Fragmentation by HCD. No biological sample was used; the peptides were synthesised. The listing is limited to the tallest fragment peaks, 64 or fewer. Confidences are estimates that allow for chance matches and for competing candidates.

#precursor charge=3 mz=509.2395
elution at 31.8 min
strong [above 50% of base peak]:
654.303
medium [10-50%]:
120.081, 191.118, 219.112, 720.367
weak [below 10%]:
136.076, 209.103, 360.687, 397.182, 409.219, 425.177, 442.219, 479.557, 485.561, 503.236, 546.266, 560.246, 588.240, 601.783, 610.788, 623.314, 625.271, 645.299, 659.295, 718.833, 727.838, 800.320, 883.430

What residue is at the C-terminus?
R, arginine.

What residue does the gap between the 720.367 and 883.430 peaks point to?
The gap amounts to 163.063; the matching residue is tyrosine (Y) at residue mass 163.063.

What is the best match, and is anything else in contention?
AFSEAHYPDVYAR
How sure: secure

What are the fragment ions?
120.08: F immonium, 136.08: Y immonium, 191.12: a2, 209.10: internal-AH, 219.11: b2, 360.69: y6++, 409.22: y3, 425.18: internal-SEAH, 442.22: y7++, 485.56: y12+++, 503.24: prec-H2O+++, 546.27: y9++, 601.78: y10-H2O++, 610.79: y10++, 623.31: y5, 625.27: b6-H2O, 645.30: y11-H2O++, 654.30: y11++, 718.83: y12-H2O++, 720.37: y6, 727.84: y12++, 883.43: y7